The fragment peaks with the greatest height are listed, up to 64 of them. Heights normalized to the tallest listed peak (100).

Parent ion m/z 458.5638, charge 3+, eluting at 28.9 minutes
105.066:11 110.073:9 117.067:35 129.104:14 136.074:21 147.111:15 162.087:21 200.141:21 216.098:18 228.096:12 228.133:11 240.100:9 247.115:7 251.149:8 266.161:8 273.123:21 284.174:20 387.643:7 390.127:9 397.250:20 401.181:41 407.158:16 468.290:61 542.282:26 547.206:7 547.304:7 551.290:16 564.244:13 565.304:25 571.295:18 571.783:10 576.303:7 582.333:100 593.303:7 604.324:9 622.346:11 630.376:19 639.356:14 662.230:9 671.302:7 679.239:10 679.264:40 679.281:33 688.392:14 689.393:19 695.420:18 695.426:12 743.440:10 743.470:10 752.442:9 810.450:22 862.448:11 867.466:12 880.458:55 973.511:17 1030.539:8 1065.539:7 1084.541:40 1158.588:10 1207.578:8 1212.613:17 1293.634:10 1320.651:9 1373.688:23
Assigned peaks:
ion	m/z
y1 +K	147.111
y2 +H	284.174
y3 +L	397.250
y4 +A	468.290
y5 +N	582.333
y6 +L	695.420
y7 +D	810.450
y8 +Y	973.511
y9 2+ +Q	551.290
b2 +[Carbamidomethyl]-SQ	273.123
b3 +Q	401.181
b4 +Y	564.244
b5 +D	679.264
y2-H2O	266.161
y5-NH3	565.304
y9-NH3	1084.541
y9-H2O 2+	542.282
y10-NH3	1212.613
b4-NH3	547.206
b5-NH3	662.230
a1	117.067
precursor	1373.688
int(LN-CO)	200.141
int(LN)	228.133
int(LH)	251.149
int(QYD)	407.158
immonium H	110.073
immonium Y	136.074
Top candidate: [Carbamidomethyl]-SQQYDLNALHK
Confidence in the match: 0.75
Precursor neutral mass: 1372.670 Da

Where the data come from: The study's record names Pan troglodytes and Pongo pygmaeus. Ejaculates were centrifuged to separate seminal plasma from PBS-washed sperm. Proteins were run on 10% SDS-PAGE and each lane cut into 4 slices, then reduced, alkylated and digested with Lys-C/trypsin. Peptides were desalted and analysed by LC-MS/MS on an Orbitrap Fusion and searched against human SwissProt with Mascot. Sample details: material: seminal plasma. Digest: trypsin. Measurements were performed with Orbitrap Fusion as the instrument.